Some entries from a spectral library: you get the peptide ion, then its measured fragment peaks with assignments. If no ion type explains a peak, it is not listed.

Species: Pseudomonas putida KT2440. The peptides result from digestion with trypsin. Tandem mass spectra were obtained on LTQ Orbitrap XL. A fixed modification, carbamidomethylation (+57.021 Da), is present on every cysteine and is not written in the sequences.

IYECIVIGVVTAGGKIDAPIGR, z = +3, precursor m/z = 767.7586
[
232.14 = 34 <y2>
249.16 = 100 <a2>
277.15 = 47 <b2>
442.28 = 14 <y4>
513.31 = 51 <y5>
628.34 = 66 <y6>
705.90 = 72 <y15++>
762.45 = 49 <y16++>
811.98 = 44 <y17++>
868.53 = 7 <y18++>
948.54 = 15 <y19++>
983.56 = 34 <y10>
1013.06 = 16 <y20++>
1013.56 = 23 <y20++ iso1>
1054.60 = 7 <y11>
1155.64 = 35 <y12>
1254.71 = 28 <y13>
1410.78 = 27 <y15>
]
Estimated confidence: confident, 99%